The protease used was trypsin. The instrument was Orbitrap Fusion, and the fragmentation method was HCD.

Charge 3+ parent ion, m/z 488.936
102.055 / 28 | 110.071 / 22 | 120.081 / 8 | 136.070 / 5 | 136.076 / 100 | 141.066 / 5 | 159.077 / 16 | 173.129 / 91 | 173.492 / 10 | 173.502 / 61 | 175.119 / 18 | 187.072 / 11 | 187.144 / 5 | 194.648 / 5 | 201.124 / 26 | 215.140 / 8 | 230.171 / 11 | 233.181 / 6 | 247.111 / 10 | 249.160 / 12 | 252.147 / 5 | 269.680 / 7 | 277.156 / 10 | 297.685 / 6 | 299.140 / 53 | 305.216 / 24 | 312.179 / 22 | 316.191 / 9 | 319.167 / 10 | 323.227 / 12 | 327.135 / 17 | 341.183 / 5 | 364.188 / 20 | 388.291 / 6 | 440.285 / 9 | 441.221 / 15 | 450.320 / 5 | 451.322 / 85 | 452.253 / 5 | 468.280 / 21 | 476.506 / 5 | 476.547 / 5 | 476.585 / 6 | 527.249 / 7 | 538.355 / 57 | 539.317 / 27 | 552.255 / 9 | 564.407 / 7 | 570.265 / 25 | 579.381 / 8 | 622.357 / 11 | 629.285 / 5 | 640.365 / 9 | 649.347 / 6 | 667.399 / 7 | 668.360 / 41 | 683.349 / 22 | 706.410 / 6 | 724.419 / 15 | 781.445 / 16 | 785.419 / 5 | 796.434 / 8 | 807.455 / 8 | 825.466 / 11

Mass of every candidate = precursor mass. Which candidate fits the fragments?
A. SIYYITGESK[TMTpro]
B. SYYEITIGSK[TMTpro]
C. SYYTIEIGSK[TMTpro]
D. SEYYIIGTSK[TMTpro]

Option A.

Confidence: 99%
Peak annotations:
y1 +K[TMTpro] 451.322
y2 +S 538.355
y2++ 269.680
y3 +E 667.399
y4 +G 724.419
y5 +T 825.466
b2 +SI 201.124
b3 +Y 364.188
b4 +Y 527.249
y4-H2O 706.410
y5-H2O 807.455
a2 173.129
Imm-E 102.055
Imm-Y 136.076
cleaved tag 305.216
Further peaks fit a co-eluting peptide: [TMTpro]-YAELLEEHR (3+, m/z 488.60): y1 175.119, y2 312.179, y3 441.221, b2 539.317, y4 570.265, b3 668.360, y5 683.349, b4 781.445, y6 796.434